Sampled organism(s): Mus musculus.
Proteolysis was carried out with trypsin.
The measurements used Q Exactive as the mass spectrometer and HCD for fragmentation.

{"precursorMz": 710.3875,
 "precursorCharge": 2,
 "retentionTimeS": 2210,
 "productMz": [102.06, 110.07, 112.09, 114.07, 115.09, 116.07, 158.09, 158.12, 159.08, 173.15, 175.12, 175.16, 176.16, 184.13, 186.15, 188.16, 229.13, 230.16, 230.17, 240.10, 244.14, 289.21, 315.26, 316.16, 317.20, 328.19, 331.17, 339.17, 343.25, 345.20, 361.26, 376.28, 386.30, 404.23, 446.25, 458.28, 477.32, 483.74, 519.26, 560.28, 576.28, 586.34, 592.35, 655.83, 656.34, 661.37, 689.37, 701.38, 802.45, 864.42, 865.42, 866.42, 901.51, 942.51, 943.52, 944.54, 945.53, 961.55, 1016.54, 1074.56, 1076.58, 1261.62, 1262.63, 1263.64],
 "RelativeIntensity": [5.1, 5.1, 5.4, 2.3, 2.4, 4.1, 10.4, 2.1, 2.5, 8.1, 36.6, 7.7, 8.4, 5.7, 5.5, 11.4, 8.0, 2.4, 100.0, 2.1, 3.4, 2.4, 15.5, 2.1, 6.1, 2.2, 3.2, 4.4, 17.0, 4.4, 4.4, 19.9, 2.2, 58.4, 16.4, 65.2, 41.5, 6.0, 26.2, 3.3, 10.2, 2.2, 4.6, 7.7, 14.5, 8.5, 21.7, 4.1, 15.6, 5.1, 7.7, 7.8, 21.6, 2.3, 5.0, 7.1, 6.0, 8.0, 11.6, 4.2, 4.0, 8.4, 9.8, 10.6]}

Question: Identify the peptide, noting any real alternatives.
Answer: (tmt)-SSDGILVDASAR [99%]

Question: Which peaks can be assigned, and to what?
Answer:
  112.09 Imm-R-NH3
  158.09 y1-NH3
  175.12 y1
  229.13 y2-NH3
  230.17 tag ion
  289.21 a1
  316.16 y3-NH3
  317.20 b1
  328.19 int(LVD)
  404.23 y4
  519.26 b3
  576.28 b4
  661.37 a5
  689.37 b5
  701.38 parent-H2O^2
  802.45 b6
  901.51 b7
  1016.54 b8